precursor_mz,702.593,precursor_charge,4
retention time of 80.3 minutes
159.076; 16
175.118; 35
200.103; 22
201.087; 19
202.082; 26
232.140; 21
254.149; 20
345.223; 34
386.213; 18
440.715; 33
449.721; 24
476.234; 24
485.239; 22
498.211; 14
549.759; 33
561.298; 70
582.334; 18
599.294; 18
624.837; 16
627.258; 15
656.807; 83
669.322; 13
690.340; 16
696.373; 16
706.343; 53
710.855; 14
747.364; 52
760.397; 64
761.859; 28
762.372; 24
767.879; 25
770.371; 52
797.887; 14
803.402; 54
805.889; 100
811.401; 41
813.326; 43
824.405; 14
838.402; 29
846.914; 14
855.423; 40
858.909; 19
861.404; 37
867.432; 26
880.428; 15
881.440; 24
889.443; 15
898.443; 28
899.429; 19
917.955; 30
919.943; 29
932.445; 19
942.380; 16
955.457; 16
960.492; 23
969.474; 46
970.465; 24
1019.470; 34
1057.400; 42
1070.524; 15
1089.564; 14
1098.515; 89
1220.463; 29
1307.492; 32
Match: not identified
Precursor neutral mass: 2806.343 Da

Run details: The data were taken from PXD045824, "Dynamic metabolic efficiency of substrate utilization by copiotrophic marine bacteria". Species in the dataset: Alteromonas macleodii and Ruegeria pomeroyi DSS-3. Recorded for this sample: strain: DSS-3; material: cells; medium: acetate. Digested with trypsin. Source instrument: Orbitrap Fusion.